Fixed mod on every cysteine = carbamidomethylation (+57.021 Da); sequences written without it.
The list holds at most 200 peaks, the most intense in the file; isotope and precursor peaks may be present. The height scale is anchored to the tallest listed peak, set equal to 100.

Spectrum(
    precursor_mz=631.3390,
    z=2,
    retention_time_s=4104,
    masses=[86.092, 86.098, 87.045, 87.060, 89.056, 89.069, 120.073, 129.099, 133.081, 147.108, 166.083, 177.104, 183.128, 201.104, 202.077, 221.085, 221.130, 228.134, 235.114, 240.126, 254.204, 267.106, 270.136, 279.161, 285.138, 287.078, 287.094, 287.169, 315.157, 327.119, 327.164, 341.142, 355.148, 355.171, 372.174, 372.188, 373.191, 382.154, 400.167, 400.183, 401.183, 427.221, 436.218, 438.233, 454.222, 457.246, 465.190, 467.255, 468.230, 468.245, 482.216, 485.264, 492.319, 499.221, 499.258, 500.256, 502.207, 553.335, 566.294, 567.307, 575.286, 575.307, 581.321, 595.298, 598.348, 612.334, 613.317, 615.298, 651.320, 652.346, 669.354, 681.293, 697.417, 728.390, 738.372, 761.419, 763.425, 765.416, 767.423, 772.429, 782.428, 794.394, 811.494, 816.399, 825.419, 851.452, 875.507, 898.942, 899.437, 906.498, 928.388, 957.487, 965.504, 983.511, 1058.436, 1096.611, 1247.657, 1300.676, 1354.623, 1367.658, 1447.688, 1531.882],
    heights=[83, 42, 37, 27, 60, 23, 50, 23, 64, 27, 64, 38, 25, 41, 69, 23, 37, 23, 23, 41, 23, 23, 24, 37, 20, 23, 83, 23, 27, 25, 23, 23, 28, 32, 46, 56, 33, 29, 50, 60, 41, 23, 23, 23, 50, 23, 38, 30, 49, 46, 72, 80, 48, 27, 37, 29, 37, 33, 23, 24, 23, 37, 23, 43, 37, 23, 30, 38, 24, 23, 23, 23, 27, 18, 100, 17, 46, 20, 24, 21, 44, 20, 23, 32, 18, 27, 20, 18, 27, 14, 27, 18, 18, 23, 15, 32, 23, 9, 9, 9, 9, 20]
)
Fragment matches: 86.10 is imm L/I; 166.08 is y1; 287.09 is b3; 372.19 is a4; 400.18 is b4; 482.22 is b5-NH3; 499.26 is b5; 575.31 is y5-H2O; 595.30 is b6-NH3; 612.33 is b6; 669.35 is b7; 763.43 is y7; 765.42 is b8-NH3; 782.43 is b8; 851.45 is b9-H2O; 965.50 is b10-H2O; 983.51 is b10; 1096.61 is b11
Putative IDs: {"DGNLVIGLSNIF": "99%"}
Precursor mass error: -6.3 ppm
Matched intensity: 22%
Backbone bonds with an ion: 8 of 11
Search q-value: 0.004
Precursor neutral mass: 1260.663 Da
Cleavage: one end was not made by the enzyme
Residues the ladder does not order: D1-N3, S9-N10

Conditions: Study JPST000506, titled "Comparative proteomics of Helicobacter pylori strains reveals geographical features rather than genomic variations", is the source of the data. Conditions of this sample: organism: Helicobacter pylori. The digesting enzyme was trypsin.